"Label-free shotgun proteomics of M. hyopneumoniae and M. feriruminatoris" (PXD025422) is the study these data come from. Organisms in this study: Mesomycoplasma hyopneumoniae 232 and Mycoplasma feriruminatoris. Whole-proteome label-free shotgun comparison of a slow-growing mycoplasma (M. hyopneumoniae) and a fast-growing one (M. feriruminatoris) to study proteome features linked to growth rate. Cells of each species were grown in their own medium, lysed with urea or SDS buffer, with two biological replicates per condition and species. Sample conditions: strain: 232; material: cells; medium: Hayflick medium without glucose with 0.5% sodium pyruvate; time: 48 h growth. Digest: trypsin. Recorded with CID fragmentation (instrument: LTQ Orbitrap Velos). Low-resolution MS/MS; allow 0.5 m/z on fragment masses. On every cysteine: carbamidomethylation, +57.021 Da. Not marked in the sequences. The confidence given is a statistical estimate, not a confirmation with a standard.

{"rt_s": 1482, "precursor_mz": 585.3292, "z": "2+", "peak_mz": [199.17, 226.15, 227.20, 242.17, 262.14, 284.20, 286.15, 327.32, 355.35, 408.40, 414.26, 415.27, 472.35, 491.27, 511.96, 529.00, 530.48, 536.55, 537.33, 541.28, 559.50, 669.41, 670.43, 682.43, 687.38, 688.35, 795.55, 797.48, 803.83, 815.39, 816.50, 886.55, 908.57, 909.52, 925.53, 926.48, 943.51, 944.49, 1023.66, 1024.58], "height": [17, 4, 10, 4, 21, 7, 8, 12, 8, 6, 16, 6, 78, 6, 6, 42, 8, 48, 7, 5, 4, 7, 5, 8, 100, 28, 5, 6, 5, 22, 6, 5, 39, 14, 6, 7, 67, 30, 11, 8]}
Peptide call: LIGAKPVNDDK
Probability: 99%
Molecular formula: C51H88N14O17
Calculated mass: 1168.6452 Da
Matched intensity: 81%
Bonds covered: 8 of 10
Neutral mass: 1168.644 Da
Residues whose order the peaks leave open: P6-V7, N8-D9
Peak annotations: 687.38 [y6], 472.35 [y9(2+)], 943.51 [y9], 529.00 [y10(2+)], 908.57 [b9], 944.49 [y9+i], 688.35 [y6+i], 815.39 [y7], 262.14 [y2], 199.17 [a2], 909.52 [b9+i], 327.32 [a4], 1023.66 [b10], 227.20 [b2], 355.35 [b4], 1024.58 [b10+i], 284.20 [b3], 669.41 [y6-18], 926.48 [y9-17], 925.53 [y9-18], 408.40 [y7(2+)], 797.48 [y7-18], 816.50 [y7+i], 491.27 [y4], 886.55 [y8], 242.17 [b5(2+)]